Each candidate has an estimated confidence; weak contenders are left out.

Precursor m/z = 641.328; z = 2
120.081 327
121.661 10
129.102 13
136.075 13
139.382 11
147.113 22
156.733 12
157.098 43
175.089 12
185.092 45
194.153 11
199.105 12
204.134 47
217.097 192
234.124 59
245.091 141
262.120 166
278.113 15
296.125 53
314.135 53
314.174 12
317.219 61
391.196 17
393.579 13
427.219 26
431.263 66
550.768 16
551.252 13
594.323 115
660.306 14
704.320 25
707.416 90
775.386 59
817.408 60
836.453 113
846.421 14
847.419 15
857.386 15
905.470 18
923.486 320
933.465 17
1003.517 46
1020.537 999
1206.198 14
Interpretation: FNPSELYNLGK (0.99)
Modified residues: none | Elemental formula: C59H88N14O18 | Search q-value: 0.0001 | Residues the ladder does not order: F1-N2
Labelled peaks:
- Imm-F, 120.081
- y1-H2O, 129.102
- Imm-Y, 136.075
- y1, 147.113
- internal PS-CO, 157.098
- internal PS, 185.092
- y2, 204.134
- a2, 234.124
- b2-NH3, 245.091
- b2, 262.120
- internal YN, 278.113
- internal PSE-H2O, 296.125
- internal PSE, 314.135
- y3, 317.219
- internal LYN, 391.196
- internal PSEL, 427.219
- y4, 431.263
- y5, 594.323
- y6, 707.416
- y7, 836.453
- y8-H2O, 905.470
- y8, 923.486
- y9-NH3, 1003.517
- y9, 1020.537

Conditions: The study's record names Spodoptera frugiperda and Trichoplusia ni. Sample details: strain: High Five; material: cells; extract: tryptic peptides, high pH reversed-phase prefractionated; method: MaxQuant Andromeda peak list, HCD FTMS. Peptides were generated by digestion with trypsin. Charge deconvolution was applied to those fragments whose charge was readable.